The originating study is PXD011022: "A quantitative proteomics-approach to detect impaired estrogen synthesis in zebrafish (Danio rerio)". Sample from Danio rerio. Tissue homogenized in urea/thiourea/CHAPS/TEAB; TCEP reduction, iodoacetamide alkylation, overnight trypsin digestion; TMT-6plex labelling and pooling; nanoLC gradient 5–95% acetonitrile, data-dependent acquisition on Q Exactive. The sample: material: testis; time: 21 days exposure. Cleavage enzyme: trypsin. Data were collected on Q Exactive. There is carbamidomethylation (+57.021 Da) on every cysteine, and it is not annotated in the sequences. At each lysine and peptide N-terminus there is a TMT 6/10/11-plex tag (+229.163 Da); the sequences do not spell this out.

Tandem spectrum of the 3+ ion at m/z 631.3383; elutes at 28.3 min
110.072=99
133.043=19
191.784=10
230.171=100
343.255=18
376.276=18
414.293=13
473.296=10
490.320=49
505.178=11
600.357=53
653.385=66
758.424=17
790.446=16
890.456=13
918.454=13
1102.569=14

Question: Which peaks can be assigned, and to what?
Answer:
* 230.171 = whole tag
* 110.072 = imm(H)
* 653.385 = y3+
* 600.357 = b4+
* 490.320 = y2+
* 133.043 = imm(C(cam))
* 376.276 = y1+
* 343.255 = b1+
* 758.424 = b6+
* 790.446 = y4+
* 1102.569 = b9+
* 918.454 = b7+
* 414.293 = b2+
* 890.456 = a7+
* 473.296 = y2-NH3+

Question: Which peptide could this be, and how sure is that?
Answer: IAGEASCLAHYNK - almost certain, 99%

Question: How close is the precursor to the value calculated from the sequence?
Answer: m/z (calc) = 631.3415; error = -5.1 ppm.

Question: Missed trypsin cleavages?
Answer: None present.